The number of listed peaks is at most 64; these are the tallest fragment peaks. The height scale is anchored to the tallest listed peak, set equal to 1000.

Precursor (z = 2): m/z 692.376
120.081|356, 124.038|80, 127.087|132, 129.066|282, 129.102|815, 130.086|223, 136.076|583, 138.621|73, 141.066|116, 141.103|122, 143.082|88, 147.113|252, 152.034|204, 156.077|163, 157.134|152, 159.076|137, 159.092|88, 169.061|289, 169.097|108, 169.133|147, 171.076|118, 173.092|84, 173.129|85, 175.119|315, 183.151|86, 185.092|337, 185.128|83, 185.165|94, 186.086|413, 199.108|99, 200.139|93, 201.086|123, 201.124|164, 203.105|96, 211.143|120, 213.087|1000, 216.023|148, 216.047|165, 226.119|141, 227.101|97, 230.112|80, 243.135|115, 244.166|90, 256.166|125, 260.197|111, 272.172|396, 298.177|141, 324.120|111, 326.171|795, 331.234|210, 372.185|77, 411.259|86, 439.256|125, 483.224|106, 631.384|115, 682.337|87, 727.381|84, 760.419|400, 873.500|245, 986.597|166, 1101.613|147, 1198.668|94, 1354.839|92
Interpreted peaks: 147.113 -> y1; 260.197 -> y2; 331.234 -> y3; 760.419 -> y7; 873.500 -> y8; 986.597 -> y9; 1101.613 -> y10; 1198.668 -> y11; 186.086 -> b2; 129.102 -> y1-H2O; 130.086 -> y1-NH3; 169.061 -> b2-NH3; 326.171 -> int PDL; 372.185 -> int NSVA; 439.256 -> int PDLI; 682.337 -> int PDLIEN
Sequences that fit: {"GQPDLIENSVAIK": "secure, 99%"}
Formula: C60H102N16O21; Theoretical neutral mass: 1382.7405 Da; From protein: LTD domain-containing protein (NFIA_040880, A1D0J1); Location: 243-255; Order taken from the database: G1-Q2, E7-V10

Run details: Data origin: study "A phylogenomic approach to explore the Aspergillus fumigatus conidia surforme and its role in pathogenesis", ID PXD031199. Conditions of this sample: material: conidial surface peptides (trypsin shaving); medium: potato dextrose agar. Peptides were generated by digestion with trypsin. The mass spectrometer was Q Exactive HF.